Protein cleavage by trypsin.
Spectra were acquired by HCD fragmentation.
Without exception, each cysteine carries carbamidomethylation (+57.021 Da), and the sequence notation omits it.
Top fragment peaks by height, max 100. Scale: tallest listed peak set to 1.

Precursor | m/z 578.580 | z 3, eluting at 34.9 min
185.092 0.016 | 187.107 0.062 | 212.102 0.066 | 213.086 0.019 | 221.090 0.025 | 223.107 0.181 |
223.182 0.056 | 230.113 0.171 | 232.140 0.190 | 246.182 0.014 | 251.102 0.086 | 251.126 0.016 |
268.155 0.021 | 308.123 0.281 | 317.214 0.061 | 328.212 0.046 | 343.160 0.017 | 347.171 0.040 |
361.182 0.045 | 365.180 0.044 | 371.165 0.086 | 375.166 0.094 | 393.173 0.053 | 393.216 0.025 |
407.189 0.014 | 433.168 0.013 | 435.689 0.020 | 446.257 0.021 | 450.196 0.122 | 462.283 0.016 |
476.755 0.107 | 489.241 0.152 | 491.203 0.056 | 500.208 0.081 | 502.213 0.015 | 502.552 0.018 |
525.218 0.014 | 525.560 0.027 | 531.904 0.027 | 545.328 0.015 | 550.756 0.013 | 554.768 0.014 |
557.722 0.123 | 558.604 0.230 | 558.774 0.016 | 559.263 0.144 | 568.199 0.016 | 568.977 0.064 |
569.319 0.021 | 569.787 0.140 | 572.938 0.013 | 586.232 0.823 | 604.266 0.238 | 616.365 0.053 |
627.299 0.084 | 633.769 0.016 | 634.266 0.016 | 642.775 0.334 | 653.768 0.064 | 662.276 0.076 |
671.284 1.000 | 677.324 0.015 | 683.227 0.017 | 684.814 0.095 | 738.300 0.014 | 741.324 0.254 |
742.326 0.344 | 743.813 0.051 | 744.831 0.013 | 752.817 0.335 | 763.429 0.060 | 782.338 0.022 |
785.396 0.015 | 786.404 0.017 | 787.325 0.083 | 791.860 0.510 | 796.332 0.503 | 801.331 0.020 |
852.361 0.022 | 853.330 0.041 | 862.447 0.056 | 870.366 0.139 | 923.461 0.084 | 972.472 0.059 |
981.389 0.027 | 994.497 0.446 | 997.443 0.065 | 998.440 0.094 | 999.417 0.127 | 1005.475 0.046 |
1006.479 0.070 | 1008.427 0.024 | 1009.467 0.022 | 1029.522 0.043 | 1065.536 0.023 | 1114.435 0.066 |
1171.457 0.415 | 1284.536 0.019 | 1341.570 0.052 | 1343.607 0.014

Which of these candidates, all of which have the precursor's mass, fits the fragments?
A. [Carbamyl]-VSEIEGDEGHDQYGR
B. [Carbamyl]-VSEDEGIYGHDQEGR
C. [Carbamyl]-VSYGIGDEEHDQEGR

The peptide is [Carbamyl]-VSYGIGDEEHDQEGR (C). Matched b and y ions stand at 4 for A, 9 for B and 23 for C.

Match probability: 0.99
Peak labels: 212.102 (b2-H2O), 221.090 (int YG), 223.107 (int SY-CO), 230.113 (b2), 232.140 (y2), 251.102 (int SY), 308.123 (int SYG), 343.160 (int GIGD), 361.182 (y3), 365.180 (a3), 371.165 (y6^2), 375.166 (b3-H2O), 393.173 (b3), 435.689 (y7^2), 450.196 (b4), 489.241 (y4), 491.203 (y8-H2O^2), 500.208 (y8^2), 502.213 (y13^3), 502.552 (y13^3 M+1), 557.722 (y9^2), 586.232 (y10^2), 604.266 (y5), 633.769 (y11-H2O^2), 634.266 (y11-NH3^2), 642.775 (y11^2), 662.276 (y12-H2O^2), 671.284 (y12^2), 741.324 (y6), 743.813 (y13-H2O^2), 752.817 (y13^2), 787.325 (y14-H2O^2), 796.332 (y14^2), 852.361 (y7-H2O), 870.366 (y7), 999.417 (y8), 1114.435 (y9), 1171.457 (y10), 1284.536 (y11), 1341.570 (y12)